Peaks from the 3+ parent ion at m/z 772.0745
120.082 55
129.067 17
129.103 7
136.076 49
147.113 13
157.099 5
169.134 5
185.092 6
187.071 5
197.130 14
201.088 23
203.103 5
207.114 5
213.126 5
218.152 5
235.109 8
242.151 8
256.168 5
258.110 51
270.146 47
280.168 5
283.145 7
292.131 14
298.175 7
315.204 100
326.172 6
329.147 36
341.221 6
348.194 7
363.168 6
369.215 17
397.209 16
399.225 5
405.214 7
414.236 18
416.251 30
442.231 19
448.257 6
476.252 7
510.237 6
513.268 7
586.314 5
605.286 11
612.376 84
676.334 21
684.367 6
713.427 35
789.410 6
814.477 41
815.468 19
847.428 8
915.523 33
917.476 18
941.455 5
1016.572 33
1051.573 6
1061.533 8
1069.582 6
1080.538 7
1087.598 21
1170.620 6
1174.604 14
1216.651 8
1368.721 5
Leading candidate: AGEALYALGAYFATTTTPVTPAK (99%)
Explained intensity: 84%
Backbone bonds with an ion: 19 of 22
Neutral mass: 2313.202 Da
Stretches of unproven order: A1-G2, G9-A10, P18-V19
Fragment assignments:
| m/z | ion |
|---|---|
| 120.082 | Imm-F |
| 129.067 | b2 |
| 129.103 | y1-H2O |
| 136.076 | Imm-Y |
| 147.113 | y1 |
| 169.134 | internal-PV-CO |
| 185.092 | internal-TT-H2O |
| 187.071 | internal-GE |
| 197.130 | internal-PV |
| 201.088 | internal-EA |
| 203.103 | internal-TT |
| 207.114 | internal-YA-CO |
| 218.152 | y2 |
| 235.109 | internal-YA |
| 242.151 | internal-ALG |
| 258.110 | b3 |
| 270.146 | internal-TPA |
| 292.131 | internal-GAY |
| 298.175 | y3-NH3 |
| 315.204 | y3 |
| 329.147 | b4 |
| 348.194 | internal-ALY |
| 369.215 | internal-VTPA |
| 399.225 | y4-NH3 |
| 405.214 | internal-YALG |
| 414.236 | a5 |
| 416.251 | y4 |
| 442.231 | b5 |
| 605.286 | b6 |
| 612.376 | y6 |
| 676.334 | b7 |
| 713.427 | y7 |
| 789.410 | b8 |
| 814.477 | y8 |
| 915.523 | y9 |
| 917.476 | b10 |
| 1016.572 | y10 |
| 1069.582 | y11-H2O |
| 1080.538 | b11 |
| 1087.598 | y11 |
| 1216.651 | y12-H2O |

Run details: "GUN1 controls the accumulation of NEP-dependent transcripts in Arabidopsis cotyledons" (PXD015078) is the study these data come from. Biological source: Arabidopsis thaliana. Sample conditions: strain: Col-0; genotype: wild type; material: seedlings (cotyledons); treatment: lincomycin; time: 6 days after sowing; extract: soluble protein fraction. The protease used was trypsin. Note that the instrument was Q Exactive.